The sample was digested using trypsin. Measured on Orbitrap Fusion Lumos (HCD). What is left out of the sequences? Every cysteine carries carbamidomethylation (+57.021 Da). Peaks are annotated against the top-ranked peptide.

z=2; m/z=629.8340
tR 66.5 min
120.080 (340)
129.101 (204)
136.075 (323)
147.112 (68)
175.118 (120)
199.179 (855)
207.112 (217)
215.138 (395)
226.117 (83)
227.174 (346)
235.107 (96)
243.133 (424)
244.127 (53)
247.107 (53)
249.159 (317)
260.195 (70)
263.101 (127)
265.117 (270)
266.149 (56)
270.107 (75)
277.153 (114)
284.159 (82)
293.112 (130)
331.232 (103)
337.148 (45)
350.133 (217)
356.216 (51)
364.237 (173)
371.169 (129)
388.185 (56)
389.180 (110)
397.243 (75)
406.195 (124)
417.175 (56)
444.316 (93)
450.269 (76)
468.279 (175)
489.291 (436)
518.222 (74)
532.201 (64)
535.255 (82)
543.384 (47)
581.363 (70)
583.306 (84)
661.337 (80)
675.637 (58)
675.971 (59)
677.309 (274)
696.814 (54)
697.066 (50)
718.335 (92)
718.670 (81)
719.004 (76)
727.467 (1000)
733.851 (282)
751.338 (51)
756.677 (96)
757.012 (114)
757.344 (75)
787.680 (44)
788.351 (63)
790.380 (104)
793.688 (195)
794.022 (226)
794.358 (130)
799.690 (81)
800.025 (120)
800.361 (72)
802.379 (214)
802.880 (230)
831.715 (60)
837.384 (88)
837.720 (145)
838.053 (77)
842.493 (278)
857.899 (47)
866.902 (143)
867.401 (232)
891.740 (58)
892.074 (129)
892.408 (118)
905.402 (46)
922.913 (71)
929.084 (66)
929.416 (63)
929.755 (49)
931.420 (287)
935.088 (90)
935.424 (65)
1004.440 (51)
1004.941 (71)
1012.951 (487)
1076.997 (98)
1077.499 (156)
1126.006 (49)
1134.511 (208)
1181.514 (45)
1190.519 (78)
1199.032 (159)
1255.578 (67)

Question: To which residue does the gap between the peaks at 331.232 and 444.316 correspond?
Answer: The gap comes to 113.084. The residue that fits is leucine or isoleucine (L/I), residue mass 113.084.

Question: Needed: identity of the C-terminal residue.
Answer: Lysine [K].

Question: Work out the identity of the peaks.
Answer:
y1 147.112
y2 260.195
y3 331.232
y4 444.316
y5 543.384
y7 727.467
y7++ 364.237
y8 842.493
b3 270.107
b4 417.175
b5 532.201
y1-H2O 129.101
a4 389.180
imm(F) 120.080

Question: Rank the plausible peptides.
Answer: (-17.03)-QASFDPSVLAIK, very high

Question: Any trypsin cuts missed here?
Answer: No missed sites.

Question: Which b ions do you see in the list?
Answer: b3, b4 and b5.

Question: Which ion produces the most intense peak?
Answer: For m/z 727.467, the assignment is y7: the last 7 residues (PSVLAIK), charge 1+.